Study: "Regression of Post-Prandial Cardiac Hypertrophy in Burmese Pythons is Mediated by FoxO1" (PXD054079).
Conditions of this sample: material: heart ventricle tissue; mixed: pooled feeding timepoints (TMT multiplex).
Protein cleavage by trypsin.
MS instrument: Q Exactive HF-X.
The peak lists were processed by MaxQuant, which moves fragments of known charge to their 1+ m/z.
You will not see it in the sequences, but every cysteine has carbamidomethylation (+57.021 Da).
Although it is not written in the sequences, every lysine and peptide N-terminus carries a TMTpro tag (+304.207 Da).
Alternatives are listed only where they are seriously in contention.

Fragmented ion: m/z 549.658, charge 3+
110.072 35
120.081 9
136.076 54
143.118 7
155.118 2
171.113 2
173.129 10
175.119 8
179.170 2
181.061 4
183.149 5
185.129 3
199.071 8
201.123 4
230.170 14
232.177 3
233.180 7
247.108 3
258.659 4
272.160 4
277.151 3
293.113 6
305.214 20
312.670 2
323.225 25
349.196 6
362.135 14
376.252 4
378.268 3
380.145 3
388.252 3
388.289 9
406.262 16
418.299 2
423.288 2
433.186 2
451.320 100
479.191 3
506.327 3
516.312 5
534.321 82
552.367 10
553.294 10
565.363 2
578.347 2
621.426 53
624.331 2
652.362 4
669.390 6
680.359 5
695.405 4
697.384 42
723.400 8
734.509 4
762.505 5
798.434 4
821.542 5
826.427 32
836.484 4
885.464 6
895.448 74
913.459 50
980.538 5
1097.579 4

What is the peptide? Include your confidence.
TQYESIAVK
Conf.: very strong

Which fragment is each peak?
imm Y 136.076, int. AV-CO 143.118, int. AV 171.113, int. SI-CO 173.129, int. IA 185.129, int. SI 201.123, int. SIA 272.160, int. YE 293.113, intact tag 305.214, int. YES-H2O 362.135, a1 378.268, int. YES 380.145, b1 406.262, y1 451.320, a2 506.327, b2-H2O 516.312, b2 534.321, y3 621.426, a3 669.390, b3-NH3 680.359, b3 697.384, y4 734.509, a4 798.434, y5 821.542, b4 826.427, a5 885.464, b5-H2O 895.448, b5 913.459, b7 1097.579

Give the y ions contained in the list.
y1, y3, y4 and y5.

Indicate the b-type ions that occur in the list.
b1, b2, b3, b4, b5 and b7.

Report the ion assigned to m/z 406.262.
m/z 406.262 corresponds to b1, i.e. the first residue (T), charge 1+.

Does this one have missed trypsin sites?
None present.